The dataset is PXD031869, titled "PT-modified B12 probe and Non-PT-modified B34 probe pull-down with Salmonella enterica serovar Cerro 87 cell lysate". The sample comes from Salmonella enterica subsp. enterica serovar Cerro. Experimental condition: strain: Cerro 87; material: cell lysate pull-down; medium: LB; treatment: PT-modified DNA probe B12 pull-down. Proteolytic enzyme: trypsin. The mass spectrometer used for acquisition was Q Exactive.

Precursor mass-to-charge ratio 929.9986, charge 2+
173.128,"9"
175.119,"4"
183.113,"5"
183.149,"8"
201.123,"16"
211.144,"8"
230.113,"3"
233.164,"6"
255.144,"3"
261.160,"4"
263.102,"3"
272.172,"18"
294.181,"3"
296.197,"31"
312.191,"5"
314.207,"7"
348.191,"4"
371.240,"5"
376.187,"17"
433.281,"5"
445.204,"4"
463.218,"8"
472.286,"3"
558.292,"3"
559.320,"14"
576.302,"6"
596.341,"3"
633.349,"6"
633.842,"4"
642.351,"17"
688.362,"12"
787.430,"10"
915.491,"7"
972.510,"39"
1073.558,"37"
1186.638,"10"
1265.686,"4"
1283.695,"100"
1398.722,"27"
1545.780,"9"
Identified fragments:
- 175.119: y1 +R
- 272.172: y2 +P
- 371.240: y3 +V
- 472.286: y4 +T
- 559.320: y5 +S
- 688.362: y6 +E
- 787.430: y7 +V
- 915.491: y8 +Q
- 972.510: y9 +G
- 1073.558: y10 +T
- 1186.638: y11 +L
- 1283.695: y12 +P
- 642.351: y12²⁺
- 1398.722: y13 +D
- 1545.780: y14 +F
- 201.123: b2 +LS
- 314.207: b3 +L
- 576.302: b5 +FD
- 255.144: y2-NH3
- 1265.686: y12-H2O
- 633.349: y12-H2O²⁺
- 633.842: y12-NH3²⁺
- 183.113: b2-H2O
- 296.197: b3-H2O
- 558.292: b5-H2O
- 173.128: a2
- 183.149: int. PL-CO
- 211.144: int. PL
- 233.164: int. LF-CO
- 261.160: int. LF
- 263.102: int. FD
- 294.181: int. PLT-H2O
- 312.191: int. PLT
- 348.191: int. SLF
- 376.187: int. LFD
- 463.218: int. SLFD
- 596.341: int. PLTGQV
Best candidate: LSLFDPLTGQVESTVPR
P(correct): 99%
Chemical formula: C83H135N21O27; Calculated mass: 1857.9836 Da; Share of listed intensity explained: 98%; Backbone bonds with an ion: 15 of 16; Observed mass: 1857.983 Da; Order not fixed by the main ion series: L1-S2